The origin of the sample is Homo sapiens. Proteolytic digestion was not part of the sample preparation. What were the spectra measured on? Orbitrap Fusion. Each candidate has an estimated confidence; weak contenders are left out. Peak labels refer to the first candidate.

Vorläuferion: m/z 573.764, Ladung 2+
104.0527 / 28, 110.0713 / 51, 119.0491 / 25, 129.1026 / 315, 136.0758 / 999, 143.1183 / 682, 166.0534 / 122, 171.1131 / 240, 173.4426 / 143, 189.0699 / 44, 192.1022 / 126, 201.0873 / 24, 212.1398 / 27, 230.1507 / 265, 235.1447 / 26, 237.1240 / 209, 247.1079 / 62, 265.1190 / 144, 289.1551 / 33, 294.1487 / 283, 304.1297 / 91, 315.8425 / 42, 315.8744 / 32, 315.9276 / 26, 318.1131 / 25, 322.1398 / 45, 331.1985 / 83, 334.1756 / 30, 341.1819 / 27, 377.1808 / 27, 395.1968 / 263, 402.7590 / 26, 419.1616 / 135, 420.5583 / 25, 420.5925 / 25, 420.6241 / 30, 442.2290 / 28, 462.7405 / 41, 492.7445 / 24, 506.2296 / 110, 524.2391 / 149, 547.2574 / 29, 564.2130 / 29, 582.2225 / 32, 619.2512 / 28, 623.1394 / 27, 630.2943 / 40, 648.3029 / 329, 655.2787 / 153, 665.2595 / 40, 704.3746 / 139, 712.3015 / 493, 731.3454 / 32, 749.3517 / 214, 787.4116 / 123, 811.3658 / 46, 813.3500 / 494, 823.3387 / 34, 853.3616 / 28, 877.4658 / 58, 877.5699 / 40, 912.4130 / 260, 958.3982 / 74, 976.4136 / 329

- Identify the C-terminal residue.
  Methionine (M).

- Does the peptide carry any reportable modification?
  Yes, modified as follows: oxidation on M10.

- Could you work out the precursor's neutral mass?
  The value is 1145.513 Da, the product of (m/z − 1.00728) and 2.

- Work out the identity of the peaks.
  166.05,y1 +M(ox)
294.15,y2 +K
395.20,y3 +T
524.24,y4 +E
655.28,y5 +M
712.30,y6 +G
813.35,y7 +T
976.41,y8 +Y
171.11,b2 +AV
334.18,b3 +Y
230.15,y2-CH4SO
331.20,y3-CH4SO
506.23,y4-H2O
648.30,y6-CH4SO
749.35,y7-CH4SO
912.41,y8-CH4SO
958.40,y8-H2O
143.12,a2
189.07,int(GM)
237.12,int(YT-CO)
247.11,int(YT-H2O)
265.12,int(YT)
304.13,int(YTG-H2O)
318.11,int(GME)
322.14,int(YTG)
419.16,int(TGME)
104.05,imm. M
136.08,imm. Y

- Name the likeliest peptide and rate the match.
  AVYTGMETKM(ox)
Match probability: 0.99

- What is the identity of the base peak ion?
  You are looking at imm. Y at m/z 136.0758, which corresponds to the immonium ion of tyrosine.

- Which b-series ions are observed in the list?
  b2 and b3.

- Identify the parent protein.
  Phospholipid-transporting ATPase IF (ATP11B, Q9Y2G3), residues 259 to 268; the same sequence is also encoded elsewhere (other genes: 1).